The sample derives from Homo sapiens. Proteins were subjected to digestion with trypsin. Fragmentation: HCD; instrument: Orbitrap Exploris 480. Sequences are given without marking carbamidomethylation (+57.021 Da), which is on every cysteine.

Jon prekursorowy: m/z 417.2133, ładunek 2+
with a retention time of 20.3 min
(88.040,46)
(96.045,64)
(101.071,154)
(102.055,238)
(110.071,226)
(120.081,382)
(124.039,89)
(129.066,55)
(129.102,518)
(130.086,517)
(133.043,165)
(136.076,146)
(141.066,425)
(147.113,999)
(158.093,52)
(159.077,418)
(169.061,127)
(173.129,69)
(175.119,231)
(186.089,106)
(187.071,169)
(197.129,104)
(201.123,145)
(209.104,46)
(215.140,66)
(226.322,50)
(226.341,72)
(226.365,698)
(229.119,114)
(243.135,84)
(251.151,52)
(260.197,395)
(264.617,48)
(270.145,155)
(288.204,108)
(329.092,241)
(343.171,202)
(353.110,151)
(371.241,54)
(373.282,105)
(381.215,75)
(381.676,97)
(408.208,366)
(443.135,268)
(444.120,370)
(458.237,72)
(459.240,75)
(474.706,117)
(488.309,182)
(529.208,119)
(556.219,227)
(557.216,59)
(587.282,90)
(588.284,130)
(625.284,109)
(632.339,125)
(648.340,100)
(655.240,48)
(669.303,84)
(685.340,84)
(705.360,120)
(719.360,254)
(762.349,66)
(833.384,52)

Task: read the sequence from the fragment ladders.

With a charge of 2+, the precursor at m/z 417.2133 amounts to 832.412 Da as a neutral molecule.

y series, read from the C-terminus, beginning at water plus a proton (19.018):
y1 147.113: +128.095 = K
y2 260.197: +113.084 = L/I
y3 373.282: +113.085 = L/I
y4 488.309: +115.027 = D
y5 648.340: +160.031 = C(+57.02)
y6 705.360: +57.020 = G
Spacing between the final y ion and MH+: 128.06 = Q

The sequence assigned to this spectrum is QGCDILK, and its computed mass is 832.411 Da. The ladders do not distinguish L from I.

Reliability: firm, 99%
Peak labels: y1 147.11; y1-18 129.10; y1-17 130.09; y2 260.20; b4-17 444.12; precursor-18^2 408.21; b4-18 443.14; b3-17 329.09; b5-18 556.22; y4 488.31; immonium C(cam) 133.04; a1 101.07; b2-17 169.06; y6 705.36; b2 186.09; y3 373.28; y5 648.34; b6-18 669.30; a2 158.09; immonium D 88.04